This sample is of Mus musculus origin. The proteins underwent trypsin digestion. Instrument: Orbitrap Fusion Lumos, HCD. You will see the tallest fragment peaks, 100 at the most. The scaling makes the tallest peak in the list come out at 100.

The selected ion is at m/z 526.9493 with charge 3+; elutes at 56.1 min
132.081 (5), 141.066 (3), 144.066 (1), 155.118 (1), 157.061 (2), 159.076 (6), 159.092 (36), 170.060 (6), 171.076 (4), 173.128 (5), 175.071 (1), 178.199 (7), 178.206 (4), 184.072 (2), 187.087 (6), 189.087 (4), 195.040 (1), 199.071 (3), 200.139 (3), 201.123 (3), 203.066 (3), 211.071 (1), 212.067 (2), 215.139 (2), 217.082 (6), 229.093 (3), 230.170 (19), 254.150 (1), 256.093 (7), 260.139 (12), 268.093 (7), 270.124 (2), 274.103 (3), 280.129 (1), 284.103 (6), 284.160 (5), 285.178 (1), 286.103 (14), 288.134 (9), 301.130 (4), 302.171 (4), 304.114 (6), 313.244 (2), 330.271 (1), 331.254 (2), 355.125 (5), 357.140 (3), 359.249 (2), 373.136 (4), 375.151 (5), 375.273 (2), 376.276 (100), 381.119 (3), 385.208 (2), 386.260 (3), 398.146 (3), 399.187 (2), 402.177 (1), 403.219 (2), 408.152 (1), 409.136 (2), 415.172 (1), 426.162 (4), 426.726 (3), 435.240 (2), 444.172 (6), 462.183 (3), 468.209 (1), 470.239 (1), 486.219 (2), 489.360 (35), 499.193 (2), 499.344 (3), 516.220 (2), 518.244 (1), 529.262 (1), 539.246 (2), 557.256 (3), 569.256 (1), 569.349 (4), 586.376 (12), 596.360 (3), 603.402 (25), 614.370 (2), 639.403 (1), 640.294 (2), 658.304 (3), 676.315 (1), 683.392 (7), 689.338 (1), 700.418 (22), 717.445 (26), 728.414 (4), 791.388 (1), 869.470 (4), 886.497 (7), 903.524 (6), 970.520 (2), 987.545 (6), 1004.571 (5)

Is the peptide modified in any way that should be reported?
Yes. What should be reported: a TMT 6/10/11-plex tag on K12.

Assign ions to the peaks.
y1: 376.276
y2: 489.360
y3: 603.402
y4: 717.445
y5: 903.524
y6: 1004.571
b2: 159.076
b3: 274.103
b4: 375.151
b5: 462.183
b7: 676.315
y1-NH3: 359.249
y3-NH3: 586.376
y4-NH3: 700.418
y5-NH3: 886.497
y6-NH3: 987.545
b2-H2O: 141.066
b3-H2O: 256.093
b4-H2O: 357.140
b5-H2O: 444.172
b6-H2O: 557.256
b7-H2O: 658.304
internal TS-H2O: 171.076
internal SI-CO: 173.128
internal SD-CO: 175.071
internal TS: 189.087
internal DT-H2O: 199.071
internal SI: 201.123
internal SD: 203.066
internal IT: 215.139
internal DT: 217.082
internal NN: 229.093
internal TW-CO: 260.139
internal TW-H2O: 270.124
internal TSI-H2O: 284.160
internal SDT-H2O: 286.103
internal TW: 288.134
internal WN: 301.130
internal TSI: 302.171
internal SDT: 304.114
internal TWN: 402.177
internal TSIT: 403.219
internal WNN: 415.172
internal TWNN: 516.220
W immonium: 159.092
intact tag: 230.170

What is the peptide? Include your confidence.
ASDTSITWNNLK(tmt) (0.99)

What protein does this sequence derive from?
Serotransferrin (Tf, Q921I1), residues 456 to 467; number of other genes with the same peptide: 1.

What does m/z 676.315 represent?
Peak m/z 676.315 -> b7: the first 7 residues (ASDTSIT), charge 1+.

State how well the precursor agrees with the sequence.
By calculation the m/z is 526.9490, which means an error of +0.5 ppm.